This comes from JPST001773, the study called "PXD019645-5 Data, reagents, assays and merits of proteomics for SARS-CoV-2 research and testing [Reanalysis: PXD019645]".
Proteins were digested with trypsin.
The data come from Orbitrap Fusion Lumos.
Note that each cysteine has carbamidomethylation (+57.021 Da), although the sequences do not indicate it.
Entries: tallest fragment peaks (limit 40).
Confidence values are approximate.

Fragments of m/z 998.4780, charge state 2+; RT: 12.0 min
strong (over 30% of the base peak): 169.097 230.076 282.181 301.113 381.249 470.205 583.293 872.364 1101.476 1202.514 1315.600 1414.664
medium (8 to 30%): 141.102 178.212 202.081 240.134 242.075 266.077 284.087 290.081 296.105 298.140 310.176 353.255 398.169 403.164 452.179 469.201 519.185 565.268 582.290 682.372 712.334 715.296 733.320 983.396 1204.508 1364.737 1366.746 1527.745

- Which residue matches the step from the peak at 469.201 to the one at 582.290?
  Difference 113.089, in line with leucine or isoleucine (L/I) (residue mass 113.084).

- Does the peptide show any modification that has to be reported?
  No, there is none to report.

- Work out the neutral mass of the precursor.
  The neutral mass is 1994.941 Da, from (m/z − 1.00728) × 2.

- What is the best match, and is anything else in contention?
  NDAPALVITTQCEICYK
Estimated probability: 99%

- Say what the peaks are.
  int(AP-CO): 141.10
int(AP): 169.10
a2: 202.08
b2: 230.08
int(APA): 240.13
int(PAL): 282.18
b3-NH3: 284.09
int(CE): 290.08
b3: 301.11
y2: 310.18
int(PALV): 381.25
b4: 398.17
int(CEI): 403.16
b5-NH3: 452.18
b5: 469.20
y3: 470.21
int(TQCE): 519.19
b6-NH3: 565.27
b6: 582.29
y4: 583.29
y5: 712.33
y6: 872.36
y7-NH3: 983.40
y8: 1101.48
y9: 1202.51
y10: 1315.60
y11: 1414.66
y12: 1527.75

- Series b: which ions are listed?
  b2, b3, b4, b5 and b6.

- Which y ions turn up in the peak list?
  y2, y3, y4, y5, y6, y8, y9, y10, y11 and y12.

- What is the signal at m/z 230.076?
  m/z 230.076 is labelled b2, which refers to the first 2 residues (ND), charge 1+.